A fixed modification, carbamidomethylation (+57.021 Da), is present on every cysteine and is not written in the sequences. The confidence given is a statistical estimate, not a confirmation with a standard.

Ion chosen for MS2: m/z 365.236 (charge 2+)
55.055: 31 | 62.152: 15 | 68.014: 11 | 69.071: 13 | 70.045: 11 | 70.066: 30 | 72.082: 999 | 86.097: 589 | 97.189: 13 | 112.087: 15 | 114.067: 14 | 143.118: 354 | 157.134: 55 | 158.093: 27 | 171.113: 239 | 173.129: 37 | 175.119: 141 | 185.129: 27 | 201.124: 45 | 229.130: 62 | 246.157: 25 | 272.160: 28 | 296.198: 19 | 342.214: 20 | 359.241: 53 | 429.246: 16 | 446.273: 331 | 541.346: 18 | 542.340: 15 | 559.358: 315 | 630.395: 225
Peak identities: 175.12 is y1, 246.16 is y2, 359.24 is y3, 446.27 is y4, 559.36 is y5, 630.40 is y6, 171.11 is b2, 158.09 is y1-NH3, 229.13 is y2-NH3, 342.21 is y3-NH3, 429.25 is y4-NH3, 541.35 is y5-H2O, 143.12 is a2, 157.13 is internal-AI-CO, 173.13 is internal-IS-CO, 185.13 is internal-AI, 201.12 is internal-IS, 272.16 is internal-AIS, 72.08 is immonium V, 86.10 is immonium L/I, 112.09 is immonium R-NH3
Sequence: VAISLAR
Conf.: confident, 99%
Chemical formula: C32H60N10O9; Calculated mass: 728.4545 Da; Share of listed intensity explained: 95%; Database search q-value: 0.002; Measured neutral mass: 728.457 Da; Order not shown by the fragments: none

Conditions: Enzymatic digestion was performed using trypsin. Analysis was carried out on Q Exactive HF.